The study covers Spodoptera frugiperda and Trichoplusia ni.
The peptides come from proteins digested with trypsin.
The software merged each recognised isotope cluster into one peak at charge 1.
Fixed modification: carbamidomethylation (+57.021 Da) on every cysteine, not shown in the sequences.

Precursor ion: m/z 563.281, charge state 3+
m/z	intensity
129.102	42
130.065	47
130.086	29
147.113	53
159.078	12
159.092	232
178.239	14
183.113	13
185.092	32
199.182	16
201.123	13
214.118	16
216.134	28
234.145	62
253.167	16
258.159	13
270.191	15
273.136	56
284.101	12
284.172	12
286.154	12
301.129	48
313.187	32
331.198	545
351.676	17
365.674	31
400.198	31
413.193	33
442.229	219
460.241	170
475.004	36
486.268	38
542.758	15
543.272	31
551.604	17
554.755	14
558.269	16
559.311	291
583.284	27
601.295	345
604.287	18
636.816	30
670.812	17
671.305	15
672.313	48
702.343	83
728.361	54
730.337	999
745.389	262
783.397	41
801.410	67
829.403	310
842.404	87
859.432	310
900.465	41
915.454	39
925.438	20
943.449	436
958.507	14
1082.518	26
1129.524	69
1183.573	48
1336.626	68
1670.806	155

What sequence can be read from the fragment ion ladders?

For the precursor at m/z 563.281 in charge state 3+, the neutral mass is 1686.821 Da.

y ions read from the C-terminal end; the starting point is water plus a proton (19.018):
y1 147.113: +128.095 = K
y2 234.145: +87.032 = S
y3 331.198: +97.053 = P
y4 460.241: +129.043 = E
y5 559.311: +99.070 = V
y6 745.389: +186.078 = W
y7 859.432: +114.043 = N
y8 958.507: +99.075 = V
Delta mass, final y ion to intact peptide (MH+): 729.32 = residues left unassigned

The b-ion series, read from the N-terminus, with a start of 1.007 (one proton):
b2 270.191: +269.184 = a gap that may be L/I + R (this step gives no order)
b4 486.268: +216.077 = a gap that may be D + T, or E + S (this step gives no order)
b5 601.295: +115.027 = D
b6 730.337: +129.042 = E
b7 829.403: +99.066 = V
b8 943.449: +114.046 = N
b9 1129.524: +186.075 = W

Combined: [gap 269.184][gap 216.077]DEVNWVEPSK. These steps give only the mass of each gap.

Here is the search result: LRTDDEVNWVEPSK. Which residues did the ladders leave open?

LR weighs 269.185, for the gap of 269.184.
TD weighs 216.075, for the gap of 216.077.
Whole peptide: calculated 1686.821 Da, measured 1686.821.

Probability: 99%
Peak identities: 129.102 (y1-H2O); 130.086 (y1-NH3); 147.113 (y1); 159.092 (imm. W); 185.092 (PS internal); 214.118 (VN internal); 216.134 (y2-H2O); 234.145 (y2); 253.167 (b2-NH3); 258.159 (WV-CO internal); 270.191 (b2); 273.136 (NW-CO internal); 286.154 (WV internal); 301.129 (NW internal); 313.187 (y3-H2O); 331.198 (y3); 365.674 (b6^2); 400.198 (VNW internal); 442.229 (y4-H2O); 460.241 (y4); 486.268 (b4); 559.311 (y5); 583.284 (b5-H2O); 601.295 (b5); 670.812 (b11-NH3^2); 702.343 (a6); 728.361 (y6-NH3); 730.337 (b6); 745.389 (y6); 801.410 (a7); 829.403 (b7); 842.404 (y7-NH3); 859.432 (y7); 915.454 (a8); 925.438 (b8-H2O); 943.449 (b8); 958.507 (y8); 1129.524 (b9)